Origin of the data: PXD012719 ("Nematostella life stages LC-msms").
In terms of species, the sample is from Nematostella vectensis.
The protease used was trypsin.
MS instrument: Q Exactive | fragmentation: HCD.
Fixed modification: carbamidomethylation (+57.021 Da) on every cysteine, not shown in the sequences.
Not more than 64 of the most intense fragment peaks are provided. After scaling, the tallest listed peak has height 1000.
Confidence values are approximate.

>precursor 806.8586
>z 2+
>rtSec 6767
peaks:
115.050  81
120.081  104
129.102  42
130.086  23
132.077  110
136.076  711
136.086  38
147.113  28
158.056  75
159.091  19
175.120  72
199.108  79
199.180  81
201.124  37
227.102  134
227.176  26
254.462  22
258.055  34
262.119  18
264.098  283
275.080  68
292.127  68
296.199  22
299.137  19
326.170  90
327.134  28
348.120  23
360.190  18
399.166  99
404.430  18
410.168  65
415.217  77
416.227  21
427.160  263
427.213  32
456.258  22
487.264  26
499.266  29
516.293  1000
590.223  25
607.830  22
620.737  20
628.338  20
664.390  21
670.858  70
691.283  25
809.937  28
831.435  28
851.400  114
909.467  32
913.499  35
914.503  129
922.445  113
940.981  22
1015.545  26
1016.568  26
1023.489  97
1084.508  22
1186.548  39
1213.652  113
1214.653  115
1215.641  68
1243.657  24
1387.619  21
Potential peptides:
1) [Carbamyl]-GYYYTAGYDPPFR (85%)
Mods: carbamylation on the N-terminus
Formula: C77H97N17O22
Monoisotopic mass: 1611.6994 Da
Mass error: +2.0 ppm
Explained intensity: 59%
Backbone bonds with an ion: 7 of 12
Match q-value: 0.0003
Source protein: Heme-binding protein 1 (NEMVEDRAFT_v1g111050, A7SAG2)
Location: 146-158
Taxon: Nematostella vectensis
Peak identities: 175.120 (y1), 516.293 (y4), 851.400 (y7), 922.445 (y8), 1023.489 (y9), 1186.548 (y10), 264.098 (b2), 427.160 (b3), 590.223 (b4), 691.283 (b5), 499.266 (y4-NH3), 399.166 (a3), 292.127 (int(AGY)), 299.137 (int(YY-CO)), 327.134 (int(YY)), 120.081 (imm F), 136.076 (imm Y)